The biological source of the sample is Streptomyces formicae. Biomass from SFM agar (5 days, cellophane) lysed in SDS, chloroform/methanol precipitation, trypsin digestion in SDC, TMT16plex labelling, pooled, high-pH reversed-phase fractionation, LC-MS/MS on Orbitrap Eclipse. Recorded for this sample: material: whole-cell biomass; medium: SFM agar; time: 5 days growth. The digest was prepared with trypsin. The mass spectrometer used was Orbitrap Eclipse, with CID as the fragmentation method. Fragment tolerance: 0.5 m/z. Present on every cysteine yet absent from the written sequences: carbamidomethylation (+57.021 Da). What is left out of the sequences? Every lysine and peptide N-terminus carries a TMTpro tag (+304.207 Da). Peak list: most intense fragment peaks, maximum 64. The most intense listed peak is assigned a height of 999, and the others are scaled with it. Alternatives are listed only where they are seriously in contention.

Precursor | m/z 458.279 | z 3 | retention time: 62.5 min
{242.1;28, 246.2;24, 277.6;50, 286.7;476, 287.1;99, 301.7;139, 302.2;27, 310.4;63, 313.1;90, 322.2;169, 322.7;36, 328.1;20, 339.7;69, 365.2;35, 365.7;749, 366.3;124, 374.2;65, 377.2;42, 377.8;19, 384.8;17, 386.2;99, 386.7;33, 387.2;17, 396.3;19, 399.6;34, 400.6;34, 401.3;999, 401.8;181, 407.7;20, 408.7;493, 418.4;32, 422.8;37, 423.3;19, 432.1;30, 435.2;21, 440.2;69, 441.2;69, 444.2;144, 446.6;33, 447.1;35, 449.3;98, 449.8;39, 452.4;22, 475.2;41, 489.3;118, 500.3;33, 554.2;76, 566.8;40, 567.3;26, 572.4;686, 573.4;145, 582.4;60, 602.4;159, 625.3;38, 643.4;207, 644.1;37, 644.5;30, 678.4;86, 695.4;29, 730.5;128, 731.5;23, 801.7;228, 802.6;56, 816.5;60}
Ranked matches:
1. LALQAPTGAAR, 0.99
PTMs: only the fixed ones
Theoretical neutral mass: 1371.8159 Da
Protein's organism: Streptomyces formicae
Observed mass: 1371.815 Da
Order taken from the database: G8-A9, A10-R11
Peaks accounted for:
{242.1;28 <n/a>, 246.2;24 <y2+>, 277.6;50 <n/a>, 286.7;476 <y6++>, 287.1;99 <n/a>, 301.7;139 <b3++>, 302.2;27 <n/a>, 310.4;63 <n/a>, 313.1;90 <n/a>, 322.2;169 <y7++>, 322.7;36 <n/a>, 328.1;20 <n/a>, 339.7;69 <n/a>, 365.2;35 <n/a>, 365.7;749 <n/a>, 366.3;124 <n/a>, 374.2;65 <y4+>, 377.2;42 <n/a>, 377.8;19 <n/a>, 384.8;17 <n/a>, 386.2;99 <y8++>, 386.7;33 <n/a>, 387.2;17 <n/a>, 396.3;19 <n/a>, 399.6;34 <n/a>, 400.6;34 <n/a>, 401.3;999 <b5++>, 401.8;181 <n/a>, 407.7;20 <n/a>, 408.7;493 <n/a>, 418.4;32 <b1+>, 422.8;37 <n/a>, 423.3;19 <n/a>, 432.1;30 <n/a>, 435.2;21 <n/a>, 440.2;69 <n/a>, 441.2;69 <n/a>, 444.2;144 <n/a>, 446.6;33 <n/a>, 447.1;35 <n/a>, 449.3;98 <n/a>, 449.8;39 <b6++>, 452.4;22 <n/a>, 475.2;41 <y5+>, 489.3;118 <b2+>, 500.3;33 <b7++>, 554.2;76 <n/a>, 566.8;40 <n/a>, 567.3;26 <n/a>, 572.4;686 <y6+>, 573.4;145 <y6+ isotope>, 582.4;60 <n/a>, 602.4;159 <b3+>, 625.3;38 <n/a>, 643.4;207 <y7+>, 644.1;37 <n/a>, 644.5;30 <n/a>, 678.4;86 <n/a>, 695.4;29 <n/a>, 730.5;128 <b4+>, 731.5;23 <b4+ isotope>, 801.7;228 <b5+>, 802.6;56 <b5+ isotope>, 816.5;60 <n/a>}